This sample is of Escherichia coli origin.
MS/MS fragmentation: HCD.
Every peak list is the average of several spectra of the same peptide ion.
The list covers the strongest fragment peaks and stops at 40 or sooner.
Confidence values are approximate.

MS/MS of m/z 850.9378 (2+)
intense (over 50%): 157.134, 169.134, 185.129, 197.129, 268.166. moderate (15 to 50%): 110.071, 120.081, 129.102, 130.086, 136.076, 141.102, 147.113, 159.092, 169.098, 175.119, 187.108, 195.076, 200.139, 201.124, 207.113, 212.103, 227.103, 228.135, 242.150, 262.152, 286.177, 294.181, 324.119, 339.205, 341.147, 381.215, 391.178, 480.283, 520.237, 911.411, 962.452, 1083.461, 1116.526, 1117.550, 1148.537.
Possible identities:
- ALTAPVWGFYDVSFK | 0.99
Modifications: none
Monoisotopic mass: 1699.8610 Da
Intensity explained: 64%
Backbone bonds with an ion: 8 of 14
Source protein: 2-methylcitrate dehydratase (prpD, P77243)
Location: 249-263
Assigned peaks: 147.11 y1 +K | 294.18 y2 +F | 381.22 y3 +S | 480.28 y4 +V | 962.45 y8 | 1148.54 y9 +W | 185.13 b2 +AL | 286.18 b3 +T | 129.10 y1-H2O | 130.09 y1-NH3 | 268.17 b3-H2O | 339.21 b4-H2O | 157.13 a2 | 141.10 int AP-CO | 169.10 int AP | 169.13 int PV-CO | 187.11 int VS | 197.13 int PV | 391.18 int WGF | 120.08 Imm-F | 136.08 Imm-Y | 159.09 Imm-W